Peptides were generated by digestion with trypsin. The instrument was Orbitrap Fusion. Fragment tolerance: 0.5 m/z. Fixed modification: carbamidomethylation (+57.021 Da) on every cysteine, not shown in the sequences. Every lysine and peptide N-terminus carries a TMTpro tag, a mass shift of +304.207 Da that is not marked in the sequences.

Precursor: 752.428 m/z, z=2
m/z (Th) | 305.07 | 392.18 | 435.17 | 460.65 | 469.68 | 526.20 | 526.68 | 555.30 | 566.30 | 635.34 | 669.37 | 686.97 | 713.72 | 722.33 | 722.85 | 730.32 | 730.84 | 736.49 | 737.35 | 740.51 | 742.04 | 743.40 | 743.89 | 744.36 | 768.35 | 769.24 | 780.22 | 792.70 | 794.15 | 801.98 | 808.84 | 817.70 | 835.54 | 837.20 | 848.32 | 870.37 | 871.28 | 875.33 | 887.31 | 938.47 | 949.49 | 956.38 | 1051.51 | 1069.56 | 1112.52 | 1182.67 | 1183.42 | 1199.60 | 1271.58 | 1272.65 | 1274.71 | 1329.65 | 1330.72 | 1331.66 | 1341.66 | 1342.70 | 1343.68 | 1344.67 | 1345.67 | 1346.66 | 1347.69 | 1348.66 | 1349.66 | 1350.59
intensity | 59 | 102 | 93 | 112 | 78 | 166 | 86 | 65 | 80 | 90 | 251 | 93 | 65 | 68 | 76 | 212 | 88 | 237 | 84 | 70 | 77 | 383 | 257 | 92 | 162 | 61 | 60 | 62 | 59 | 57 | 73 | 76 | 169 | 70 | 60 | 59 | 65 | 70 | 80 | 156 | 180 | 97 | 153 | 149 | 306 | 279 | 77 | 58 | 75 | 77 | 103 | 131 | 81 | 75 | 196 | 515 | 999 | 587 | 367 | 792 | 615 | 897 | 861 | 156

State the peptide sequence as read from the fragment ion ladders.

For precursor m/z 752.428 and charge 2+: neutral mass 1502.841 Da.

y ladder, starting at 19.018 for water plus a proton, read from the C-terminus:
y(n) 435.17: +416.15 = an unassigned stretch
y(n) 635.34: +200.17 = a gap that fits A + E, or L/I + S, or T + V (order open)
y(n) 736.49: +101.15 = T
y(n) 835.54: +99.05 = V
y(n) 949.49: +113.95 = N
y(n) 1112.52: +163.03 = Y
From the final y ion to the full peptide (MH+): 391.33 = S with the terminal +304.21

b ions, from the N-terminus, starting at a proton (1.007):
b1 392.18: +391.17 = S with the terminal +304.21
b2 555.30: +163.12 = Y
b3 669.37: +114.07 = N
b4 768.35: +98.98 = V
b6 956.38: +188.03 = a gap that fits G + M, or S + T (order open)
b7 1069.56: +113.18 = L/I
b8 1182.67: +113.11 = L/I
b9 1329.65: +146.98 = F
Spacing between the final b ion and MH+ minus water: 156.19 = R

Between the cleavages of b 956.38 and y 635.34, by the precursor mass: 86.86 = S

Match: SYNVTSILFR, calculated mass 1502.842 Da. The ladders do not distinguish L from I.

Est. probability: 0.99
Peak identities: y2-NH3 305.07, b1 392.18, y3 435.17, b2 555.30, y5 635.34, b3 669.37, y6 736.49, y6 13C 737.35, a4 740.51, parent-H2O++ 743.40, b4 768.35, b4 13C 769.24, y7 835.54, b6-H2O 938.47, y8 949.49, b6 956.38, b7-H2O 1051.51, b7 1069.56, y9 1112.52, b8 1182.67, b9 1329.65, b9 13C 1330.72